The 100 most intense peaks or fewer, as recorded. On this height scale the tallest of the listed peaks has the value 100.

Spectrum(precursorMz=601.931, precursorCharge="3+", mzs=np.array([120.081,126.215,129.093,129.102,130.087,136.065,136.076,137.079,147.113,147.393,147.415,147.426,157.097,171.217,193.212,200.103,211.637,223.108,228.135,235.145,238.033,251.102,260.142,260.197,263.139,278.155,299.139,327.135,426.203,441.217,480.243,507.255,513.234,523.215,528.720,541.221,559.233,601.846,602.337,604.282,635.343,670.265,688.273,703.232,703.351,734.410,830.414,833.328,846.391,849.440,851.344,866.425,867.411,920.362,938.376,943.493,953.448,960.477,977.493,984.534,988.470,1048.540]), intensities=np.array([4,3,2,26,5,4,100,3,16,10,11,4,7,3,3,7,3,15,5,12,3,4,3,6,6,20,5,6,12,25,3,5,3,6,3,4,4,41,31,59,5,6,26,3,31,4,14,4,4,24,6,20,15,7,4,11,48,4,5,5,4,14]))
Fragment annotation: 147.11 y1, 278.16 y2, 441.22 y3, 604.28 y4, 703.35 y5, 953.45 y7, 559.23 b5, 851.34 b7, 938.38 b8, 129.10 y1-H2O, 130.09 y1-NH3, 260.14 y2-H2O, 541.22 b5-H2O, 670.27 b6-H2O, 833.33 b7-H2O, 920.36 b8-H2O, 223.11 internal YS-CO, 235.15 internal YV-CO, 251.10 internal YS, 263.14 internal YV, 299.14 internal YY-CO, 327.14 internal YY, 426.20 internal YVY, 513.23 internal YSYV, 136.08 immonium Y, 137.08 immonium Y iso1
Possible peptides:
- EKGDEEYSYVYYMK | almost certain
Chemical formula: C82H114N16O28S; Intensity explained: 57%; Cleavages seen: 8 of 13; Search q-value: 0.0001; Order not shown by the fragments: E1-E5, E6-Y7

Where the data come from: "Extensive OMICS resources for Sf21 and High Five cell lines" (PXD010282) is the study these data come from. Organisms in this study: Spodoptera frugiperda and Trichoplusia ni. Recorded for this sample: strain: High Five; material: cells; extract: tryptic peptides, high pH reversed-phase prefractionated; method: MaxQuant Andromeda peak list, HCD FTMS. Cleavage enzyme: trypsin. Processing: isotope clusters collapsed and converted to charge 1; other peaks left as measured.